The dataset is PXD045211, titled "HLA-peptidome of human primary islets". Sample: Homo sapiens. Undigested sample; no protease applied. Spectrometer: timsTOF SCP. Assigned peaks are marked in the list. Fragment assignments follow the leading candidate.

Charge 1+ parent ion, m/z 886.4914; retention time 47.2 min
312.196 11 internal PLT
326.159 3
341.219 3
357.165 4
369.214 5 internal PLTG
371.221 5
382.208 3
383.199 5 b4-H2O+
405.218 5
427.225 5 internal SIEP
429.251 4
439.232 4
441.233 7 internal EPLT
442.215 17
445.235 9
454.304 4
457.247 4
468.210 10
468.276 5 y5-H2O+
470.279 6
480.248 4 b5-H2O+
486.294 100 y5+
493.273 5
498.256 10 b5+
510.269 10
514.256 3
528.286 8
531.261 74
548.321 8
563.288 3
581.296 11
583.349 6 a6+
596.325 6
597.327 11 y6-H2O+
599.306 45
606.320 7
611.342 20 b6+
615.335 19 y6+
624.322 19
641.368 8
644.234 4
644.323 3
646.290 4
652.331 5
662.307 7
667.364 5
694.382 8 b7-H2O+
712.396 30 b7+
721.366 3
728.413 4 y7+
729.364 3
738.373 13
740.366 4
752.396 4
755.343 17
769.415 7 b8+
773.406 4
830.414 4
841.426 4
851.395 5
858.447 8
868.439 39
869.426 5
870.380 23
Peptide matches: {"ASIEPLTGV": 0.99}
PTMs: none; Error: +3.8 ppm; Taxon: Homo sapiens; Residues whose order the peaks leave open: A1-S2